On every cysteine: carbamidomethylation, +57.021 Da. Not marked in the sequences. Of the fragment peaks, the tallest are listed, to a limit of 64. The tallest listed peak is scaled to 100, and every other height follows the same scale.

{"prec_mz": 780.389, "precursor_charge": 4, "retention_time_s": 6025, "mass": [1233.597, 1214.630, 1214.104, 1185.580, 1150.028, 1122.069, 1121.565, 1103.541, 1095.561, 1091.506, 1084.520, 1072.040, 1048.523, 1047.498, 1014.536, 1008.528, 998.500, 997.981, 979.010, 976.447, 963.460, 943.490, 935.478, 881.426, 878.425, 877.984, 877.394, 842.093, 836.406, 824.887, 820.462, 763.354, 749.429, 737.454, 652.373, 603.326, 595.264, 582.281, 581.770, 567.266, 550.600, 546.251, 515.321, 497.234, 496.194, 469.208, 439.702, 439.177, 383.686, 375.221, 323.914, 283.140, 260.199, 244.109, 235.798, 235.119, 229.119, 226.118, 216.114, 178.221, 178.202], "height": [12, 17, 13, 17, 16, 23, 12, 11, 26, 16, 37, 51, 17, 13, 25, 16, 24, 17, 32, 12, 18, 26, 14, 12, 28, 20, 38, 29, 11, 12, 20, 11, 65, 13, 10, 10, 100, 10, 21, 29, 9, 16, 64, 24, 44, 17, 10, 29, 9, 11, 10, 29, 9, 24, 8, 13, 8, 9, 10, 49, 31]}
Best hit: DWHGVPGQVDAAMAGRIYVSGMAPHPSLAK
Confidence in the match: secure
Mods: none
Theoretical neutral mass: 3117.5277 Da
Explained intensity: 70%
Bonds covered: 19 of 29
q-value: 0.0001
Ion assignments: int PH 235.119 | int PGQ 283.140 | y7++ 375.221 | b3 439.177 | b4 496.194 | int PGQVD 497.234 | y5 515.321 | b10++ 546.251 | a5 567.266 | b11++ 581.770 | b5 595.264 | int PHPSLA 603.326 | y6 652.373 | y7 749.429 | y8 820.462 | b16++ 824.887 | y25+++ 842.093 | b8 877.394 | y17++ 877.984 | b17++ 881.426 | y18++ 943.490 | b9 976.447 | y19++ 979.010 | y10 1008.528 | y20++ 1014.536 | b20-NH3++ 1047.498 | y21++ 1072.040 | b21++ 1084.520 | b10 1091.506 | y11 1095.561 | y22++ 1121.565 | y22++ isotope 1122.069 | b22++ 1150.028 | b23++ 1185.580 | y24++ 1214.104

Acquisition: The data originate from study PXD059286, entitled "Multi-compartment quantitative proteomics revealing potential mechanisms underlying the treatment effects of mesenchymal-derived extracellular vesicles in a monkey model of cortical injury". Species of origin: Macaca mulatta. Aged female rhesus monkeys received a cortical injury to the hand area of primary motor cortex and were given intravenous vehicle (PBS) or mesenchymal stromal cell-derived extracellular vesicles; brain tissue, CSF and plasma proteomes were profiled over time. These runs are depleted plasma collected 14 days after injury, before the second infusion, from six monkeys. Conditions of this sample: material: depleted plasma; health: cortical injury of primary motor cortex; time: 14 days after injury (before second infusion). The proteins were cleaved with trypsin. Spectra from Orbitrap Fusion Lumos, fragmentation method HCD.